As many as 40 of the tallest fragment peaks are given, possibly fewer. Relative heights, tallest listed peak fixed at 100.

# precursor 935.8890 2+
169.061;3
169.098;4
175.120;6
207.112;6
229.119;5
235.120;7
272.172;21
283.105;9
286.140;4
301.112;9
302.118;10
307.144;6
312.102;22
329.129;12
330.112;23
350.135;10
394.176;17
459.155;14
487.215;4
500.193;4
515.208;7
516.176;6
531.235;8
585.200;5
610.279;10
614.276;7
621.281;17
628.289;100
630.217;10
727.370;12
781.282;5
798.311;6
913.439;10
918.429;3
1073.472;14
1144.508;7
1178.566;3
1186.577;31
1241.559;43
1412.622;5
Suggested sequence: C[+39.9949]SVEGNPAC[+57.0215]WVPHSC[+57.0215]K
ID confidence: 70%
Also possible: none close
Assigned peaks: 169.098 [internal PA], 229.119 [internal VE], 235.120 [internal PH], 286.140 [internal VEG], 302.118 [a(3)], 307.144 [y(2)], 312.102 [b(3)-H2O], 329.129 [internal PAC[+57.0215]], 330.112 [b(3)], 394.176 [y(3)], 459.155 [b(4)], 515.208 [internal PAC[+57.0215]W], 516.176 [b(5)], 531.235 [y(4)], 610.279 [y(5)-H2O], 614.276 [internal PAC[+57.0215]WV], 621.281 [y(10)(2+)], 628.289 [y(5)], 630.217 [b(6)], 781.282 [b(8)-NH3], 798.311 [b(8)], 913.439 [y(7)], 1073.472 [y(8)], 1144.508 [y(9)], 1241.559 [y(10)], 1412.622 [y(12)]

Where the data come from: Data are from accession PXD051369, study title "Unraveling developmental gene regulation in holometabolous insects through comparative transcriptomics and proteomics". Source species: Bombyx mori. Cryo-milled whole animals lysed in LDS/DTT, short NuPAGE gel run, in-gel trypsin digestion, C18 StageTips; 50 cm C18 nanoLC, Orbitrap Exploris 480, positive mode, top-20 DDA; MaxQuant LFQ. Recorded for this sample: material: whole animal; time: pupa, day 3 post-pupation; stage: pupa. Protease for the digest: trypsin. Spectra were recorded on Orbitrap Exploris 480 using HCD fragmentation.